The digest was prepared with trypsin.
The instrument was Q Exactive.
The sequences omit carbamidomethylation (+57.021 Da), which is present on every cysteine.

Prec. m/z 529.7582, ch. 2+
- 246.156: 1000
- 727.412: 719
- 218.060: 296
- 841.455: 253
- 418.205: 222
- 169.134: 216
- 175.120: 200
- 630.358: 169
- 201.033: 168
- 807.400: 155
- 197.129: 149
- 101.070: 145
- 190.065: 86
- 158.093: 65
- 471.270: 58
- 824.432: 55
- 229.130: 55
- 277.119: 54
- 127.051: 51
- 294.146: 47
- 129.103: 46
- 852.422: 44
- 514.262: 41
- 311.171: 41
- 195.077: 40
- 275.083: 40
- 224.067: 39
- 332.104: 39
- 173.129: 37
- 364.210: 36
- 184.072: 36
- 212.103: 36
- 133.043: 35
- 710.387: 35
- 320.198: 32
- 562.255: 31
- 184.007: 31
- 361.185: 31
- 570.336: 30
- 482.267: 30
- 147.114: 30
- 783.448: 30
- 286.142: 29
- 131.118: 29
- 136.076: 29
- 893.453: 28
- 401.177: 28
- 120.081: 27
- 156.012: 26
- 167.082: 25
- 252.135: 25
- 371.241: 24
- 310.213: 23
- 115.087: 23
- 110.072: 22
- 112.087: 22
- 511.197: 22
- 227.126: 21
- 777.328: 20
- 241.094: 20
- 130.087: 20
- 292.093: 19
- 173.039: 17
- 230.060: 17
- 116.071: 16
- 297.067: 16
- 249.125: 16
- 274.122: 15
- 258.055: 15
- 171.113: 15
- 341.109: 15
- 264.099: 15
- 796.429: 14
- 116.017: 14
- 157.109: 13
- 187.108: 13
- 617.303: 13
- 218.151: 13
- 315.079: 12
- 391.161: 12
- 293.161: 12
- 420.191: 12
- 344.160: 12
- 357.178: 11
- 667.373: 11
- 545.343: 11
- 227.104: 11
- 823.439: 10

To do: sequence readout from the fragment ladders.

Charge 2+ and m/z 529.7582 put the neutral mass of the precursor at 1057.502 Da.

The y series goes from the C-terminus, and its starting value is water plus a proton (19.018):
y1 175.120: +156.102 = R
y2 246.156: +71.036 = A
y3 361.185: +115.029 = D
y4 418.205: +57.020 = G
y6 630.358: +212.153 = a gap, perhaps L/I + V
y7 727.412: +97.054 = P
y8 841.455: +114.043 = N
Whole peptide (MH+) minus the last y ion: 217.05 = a gap, perhaps C(+57.02) + G

b series | from N-terminus | start H+ (1.007):
b2 218.060: +217.053 = a gap, perhaps C(+57.02) + G
b3 332.104: +114.044 = N

Result: (217.053 Da)NP(212.153 Da)GDAR, incomplete where a mass is shown.

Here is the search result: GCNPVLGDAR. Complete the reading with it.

217.053 = GC[Carbamidomethyl] (calculated 217.052)
212.153 = VL (calculated 212.152)
Its calculated mass is 1057.497 Da, and the precursor gives 1057.502.

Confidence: near certain
Matched peaks: 246.156 [y2], 727.412 [y7], 218.060 [b2], 841.455 [y8], 418.205 [y4], 169.134 [PV-28 internal], 175.120 [y1], 630.358 [y6], 197.129 [PV internal], 190.065 [a2], 158.093 [y1-17], 824.432 [y8-17], 229.130 [y2-17], 514.262 [y5-17], 311.171 [NPV internal], 275.083 [CN internal], 332.104 [b3], 364.210 [y7(2+)], 212.103 [NP internal], 133.043 [immonium C(cam)], 710.387 [y7-17], 361.185 [y3], 286.142 [LGD internal], 401.177 [y4-17], 310.213 [PVL internal], 112.087 [immonium R-17], 511.197 [b5-17], 171.113 [LG internal], 157.109 [y1-18], 315.079 [b3-17], 344.160 [y3-17], 357.178 [LGDA internal], 823.439 [y8-18]